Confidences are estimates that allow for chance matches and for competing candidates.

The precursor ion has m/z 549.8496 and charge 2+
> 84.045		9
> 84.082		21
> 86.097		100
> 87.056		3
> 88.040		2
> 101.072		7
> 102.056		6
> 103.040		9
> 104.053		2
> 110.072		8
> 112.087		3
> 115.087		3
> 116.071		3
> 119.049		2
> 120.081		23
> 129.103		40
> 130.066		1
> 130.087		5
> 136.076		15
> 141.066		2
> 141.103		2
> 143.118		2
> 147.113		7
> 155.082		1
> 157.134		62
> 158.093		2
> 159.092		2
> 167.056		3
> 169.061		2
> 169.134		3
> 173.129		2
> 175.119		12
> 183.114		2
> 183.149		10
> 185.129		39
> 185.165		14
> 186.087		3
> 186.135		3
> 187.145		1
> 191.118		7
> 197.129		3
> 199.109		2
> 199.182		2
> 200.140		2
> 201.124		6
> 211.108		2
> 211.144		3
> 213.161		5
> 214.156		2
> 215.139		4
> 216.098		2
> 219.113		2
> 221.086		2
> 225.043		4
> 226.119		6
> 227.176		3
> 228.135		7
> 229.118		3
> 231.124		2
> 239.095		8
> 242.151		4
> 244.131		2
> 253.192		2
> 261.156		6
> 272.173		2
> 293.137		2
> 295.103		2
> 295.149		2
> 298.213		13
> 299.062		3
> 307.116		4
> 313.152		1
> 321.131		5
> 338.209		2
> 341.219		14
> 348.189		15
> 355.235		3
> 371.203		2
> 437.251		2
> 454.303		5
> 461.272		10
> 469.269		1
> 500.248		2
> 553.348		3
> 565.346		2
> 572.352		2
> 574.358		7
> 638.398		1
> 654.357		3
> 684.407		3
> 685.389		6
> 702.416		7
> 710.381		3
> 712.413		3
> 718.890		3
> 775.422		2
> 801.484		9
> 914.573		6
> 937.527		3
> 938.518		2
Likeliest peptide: AILVQLLSNK - 99%
Mass error: +3.5 ppm | Share of listed intensity explained: 67% | Taxon: Nitrospira moscoviensis | Order taken from the database: A1-I2
Peak labels:
84.045,imm(Q-17)
84.082,imm(K-17)
86.097,imm(L/I)
87.056,imm(N)
101.072,imm(Q)
129.103,y1-18
130.087,y1-17
147.113,y1
157.134,a2
173.129,int. LS-28
183.114,int. LS-18
185.129,b2
185.165,int. LV-28
186.135,b2 isotope
199.182,int. IL-28
200.140,int. VQ-28
201.124,int. LS
213.161,int. LV
214.156,int. QL-28
227.176,int. IL
228.135,int. VQ
242.151,int. QL
244.131,y2-17
261.156,y2
298.213,b3
341.219,int. LVQ
348.189,y3
355.235,int. QLL
454.303,int. ILVQ
461.272,y4
574.358,y5
684.407,y6-18
685.389,y6-17
702.416,y6
801.484,y7
914.573,y8

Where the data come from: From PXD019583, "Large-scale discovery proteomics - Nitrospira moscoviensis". The sample was prepared from Nitrospira moscoviensis. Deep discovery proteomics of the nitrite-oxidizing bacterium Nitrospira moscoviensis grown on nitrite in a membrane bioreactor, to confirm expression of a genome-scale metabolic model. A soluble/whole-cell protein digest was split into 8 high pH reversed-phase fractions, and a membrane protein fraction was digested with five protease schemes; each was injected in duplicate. The sample: strain: M-1; genome: NZ_CP011801.1; material: cells; medium: NOB mineral salts medium with nitrite; setting: membrane bioreactor, steady state; extract: membrane protein fraction (DDM solubilised). Digest: trypsin. The measurements were made on Q Exactive.